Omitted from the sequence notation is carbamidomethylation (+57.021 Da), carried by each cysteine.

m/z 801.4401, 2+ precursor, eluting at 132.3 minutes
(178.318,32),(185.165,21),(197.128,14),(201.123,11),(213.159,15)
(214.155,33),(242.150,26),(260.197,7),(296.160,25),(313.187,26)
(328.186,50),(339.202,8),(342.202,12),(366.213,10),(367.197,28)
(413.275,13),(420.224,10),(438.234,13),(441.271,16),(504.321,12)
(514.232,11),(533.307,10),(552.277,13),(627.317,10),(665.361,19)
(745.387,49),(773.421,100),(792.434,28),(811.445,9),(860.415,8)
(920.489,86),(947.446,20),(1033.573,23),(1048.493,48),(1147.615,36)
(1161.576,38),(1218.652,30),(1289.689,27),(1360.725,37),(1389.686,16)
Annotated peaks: 260.197 is y2 +LK, 504.321 is y4 +ML, 773.421 is y7 +PGD, 920.489 is y8 +F, 1033.573 is y9 +I, 1147.615 is y10 +N, 1218.652 is y11 +A, 1289.689 is y12 +A, 1360.725 is y13 +A, 242.150 is b2 +QL, 313.187 is b3 +A, 296.160 is b3-NH3, 366.213 is b4-H2O, 367.197 is b4-NH3, 438.234 is b5-NH3, 552.277 is b6-NH3, 665.361 is b7-NH3, 811.445 is b8-H2O, 214.155 is a2, 792.434 is p-H2O(2+), 514.232 is PGDML internal, 627.317 is PGDMLL internal
Assignment: QLAAANIFPGDMLLK
Assignment confidence: 99%
Other contenders: none
Modifications: none
Explained intensity: 61%
Bonds covered: 9 of 14
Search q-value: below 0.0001
Residues the ladder does not order: Q1-L2, P9-D11, M12-L13, L14-K15

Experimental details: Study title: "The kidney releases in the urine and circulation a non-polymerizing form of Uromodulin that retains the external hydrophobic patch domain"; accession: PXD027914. The digestion used trypsin. The method of fragmentation was HCD.